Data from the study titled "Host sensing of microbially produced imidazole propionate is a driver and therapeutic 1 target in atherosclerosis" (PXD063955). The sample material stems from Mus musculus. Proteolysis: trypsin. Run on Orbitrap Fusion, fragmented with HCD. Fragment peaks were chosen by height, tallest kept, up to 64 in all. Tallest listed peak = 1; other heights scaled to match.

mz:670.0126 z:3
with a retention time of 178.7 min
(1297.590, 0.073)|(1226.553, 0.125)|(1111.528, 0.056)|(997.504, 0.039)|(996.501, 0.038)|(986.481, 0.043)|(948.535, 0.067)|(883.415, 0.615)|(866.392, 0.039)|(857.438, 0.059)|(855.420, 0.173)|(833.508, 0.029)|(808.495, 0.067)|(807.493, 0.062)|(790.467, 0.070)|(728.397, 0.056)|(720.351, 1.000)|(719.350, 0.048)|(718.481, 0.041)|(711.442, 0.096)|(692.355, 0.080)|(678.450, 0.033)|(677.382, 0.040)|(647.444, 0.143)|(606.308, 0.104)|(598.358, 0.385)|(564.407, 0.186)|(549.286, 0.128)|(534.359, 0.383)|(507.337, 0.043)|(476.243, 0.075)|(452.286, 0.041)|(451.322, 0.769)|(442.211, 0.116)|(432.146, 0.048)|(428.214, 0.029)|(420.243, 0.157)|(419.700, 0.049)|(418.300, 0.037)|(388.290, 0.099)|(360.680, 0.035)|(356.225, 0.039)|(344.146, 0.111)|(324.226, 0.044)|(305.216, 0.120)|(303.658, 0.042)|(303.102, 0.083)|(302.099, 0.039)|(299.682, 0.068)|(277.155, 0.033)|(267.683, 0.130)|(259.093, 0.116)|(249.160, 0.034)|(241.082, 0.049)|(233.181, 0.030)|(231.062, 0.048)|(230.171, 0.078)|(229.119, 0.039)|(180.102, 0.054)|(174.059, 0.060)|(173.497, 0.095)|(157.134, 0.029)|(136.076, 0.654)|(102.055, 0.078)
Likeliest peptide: [TMTpro]-DEGNYLDDALM[Oxidation]K[TMTpro] - 0.99
Explained intensity: 76%
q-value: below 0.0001
Protein's organism: Mus musculus
Observed mass: 2007.016 Da
Stretches of unproven order: none
Fragment annotation:
(1297.590, 0.073) "b(9)"|(1226.553, 0.125) "b(8)"|(1111.528, 0.056) "b(7)"|(997.504, 0.039) "b(6)+i"|(996.501, 0.038) "b(6)"|(986.481, 0.043) "unknown"|(948.535, 0.067) "y(6)-CH4SO"|(883.415, 0.615) "b(5)"|(866.392, 0.039) "b(5)-NH3"|(857.438, 0.059) "unknown"|(855.420, 0.173) "a(5)"|(833.508, 0.029) "y(5)-CH4SO"|(808.495, 0.067) "unknown"|(807.493, 0.062) "unknown"|(790.467, 0.070) "unknown"|(728.397, 0.056) "unknown"|(720.351, 1.000) "b(4)"|(719.350, 0.048) "unknown"|(718.481, 0.041) "y(4)-CH4SO"|(711.442, 0.096) "y(3)"|(692.355, 0.080) "a(4)"|(678.450, 0.033) "unknown"|(677.382, 0.040) "unknown"|(647.444, 0.143) "y(3)-CH4SO"|(606.308, 0.104) "b(3)"|(598.358, 0.385) "y(2)"|(564.407, 0.186) "unknown"|(549.286, 0.128) "b(2)"|(534.359, 0.383) "y(2)-CH4SO"|(507.337, 0.043) "unknown"|(476.243, 0.075) "unknown"|(452.286, 0.041) "unknown"|(451.322, 0.769) "y(1)"|(442.211, 0.116) "unknown"|(432.146, 0.048) "unknown"|(428.214, 0.029) "unknown"|(420.243, 0.157) "b(1)"|(419.700, 0.049) "unknown"|(418.300, 0.037) "unknown"|(388.290, 0.099) "unknown"|(360.680, 0.035) "unknown"|(356.225, 0.039) "y(3)^2"|(344.146, 0.111) "int(LDD)"|(324.226, 0.044) "y(3)-CH4SO^2"|(305.216, 0.120) "tag ion"|(303.658, 0.042) "unknown"|(303.102, 0.083) "unknown"|(302.099, 0.039) "int(DDA)"|(299.682, 0.068) "y(2)^2"|(277.155, 0.033) "int(YL)"|(267.683, 0.130) "y(2)-CH4SO^2"|(259.093, 0.116) "unknown"|(249.160, 0.034) "int(YL-CO)"|(241.082, 0.049) "unknown"|(233.181, 0.030) "unknown"|(231.062, 0.048) "int(DD)"|(230.171, 0.078) "unknown"|(229.119, 0.039) "int(LD)"|(180.102, 0.054) "unknown"|(174.059, 0.060) "unknown"|(173.497, 0.095) "unknown"|(157.134, 0.029) "unknown"|(136.076, 0.654) "imm(Y)"|(102.055, 0.078) "imm(E)"